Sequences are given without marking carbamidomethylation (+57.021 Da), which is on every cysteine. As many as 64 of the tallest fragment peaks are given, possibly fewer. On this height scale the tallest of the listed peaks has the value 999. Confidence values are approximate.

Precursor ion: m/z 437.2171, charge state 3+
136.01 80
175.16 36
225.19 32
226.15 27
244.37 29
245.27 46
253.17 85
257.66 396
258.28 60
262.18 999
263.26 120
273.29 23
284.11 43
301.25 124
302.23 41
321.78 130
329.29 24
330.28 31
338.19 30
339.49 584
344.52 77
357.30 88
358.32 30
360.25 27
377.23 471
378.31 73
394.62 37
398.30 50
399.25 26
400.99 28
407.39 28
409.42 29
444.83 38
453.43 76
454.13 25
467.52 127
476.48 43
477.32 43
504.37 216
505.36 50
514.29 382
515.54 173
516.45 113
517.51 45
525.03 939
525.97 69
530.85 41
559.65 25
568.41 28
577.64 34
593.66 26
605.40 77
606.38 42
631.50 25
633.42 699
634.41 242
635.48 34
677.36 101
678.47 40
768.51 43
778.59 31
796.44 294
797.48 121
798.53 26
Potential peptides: {"RSLFEYHDSR": 0.99}
PTMs: none
Formula: C57H84N18O18
Error: +6.4 ppm
Explained intensity: 74%
Bond coverage: 7 of 9
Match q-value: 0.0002
Species: Homo sapiens
Residues whose order the peaks leave open: R1-L3
Peak labels: 175.16 (y1) | 262.18 (y2) | 377.23 (y3) | 514.29 (y4) | 257.66 (y4^2) | 677.36 (y5) | 339.49 (y5^2) | 477.32 (y7^2) | 357.30 (b3) | 504.37 (b4) | 633.42 (b5) | 796.44 (b6) | 467.52 (b7^2) | 525.03 (b8^2) | 360.25 (y3-NH3) | 329.29 (a3) | 136.01 (immonium Y) | 358.32 (b3 isotope) | 378.31 (y3 isotope) | 505.36 (b4 isotope) | 634.41 (b5 isotope) | 678.47 (y5 isotope) | 797.48 (b6 isotope)

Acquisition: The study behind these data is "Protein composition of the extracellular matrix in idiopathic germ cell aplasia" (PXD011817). Biological source: Homo sapiens. The sample: material: testis decellularized extracellular matrix; clinical group: idiopathic non-obstructive azoospermia; extract: urea/thiourea/CHAPS/Zwittergent solubilized ECM proteins, tryptic FASP digest. Proteolysis: trypsin. The mass spectrometer used for acquisition was LTQ Orbitrap. MS2 resolution: low (0.5 m/z tolerance).